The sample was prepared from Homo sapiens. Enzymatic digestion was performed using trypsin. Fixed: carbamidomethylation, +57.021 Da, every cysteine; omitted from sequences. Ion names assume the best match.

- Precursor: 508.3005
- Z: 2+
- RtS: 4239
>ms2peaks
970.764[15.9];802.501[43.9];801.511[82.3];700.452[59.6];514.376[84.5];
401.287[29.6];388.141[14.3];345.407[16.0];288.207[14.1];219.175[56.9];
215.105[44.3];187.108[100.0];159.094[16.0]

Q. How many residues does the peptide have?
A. It has 8 residues.

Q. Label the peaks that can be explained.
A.
Imm-W 159.094
a2+ 187.108
b2+ 215.105
y2+ 288.207
y3+ 401.287
y4+ 514.376
y5+ 700.452
y6+ 801.511

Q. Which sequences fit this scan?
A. DVTWILLR
Certainty: secure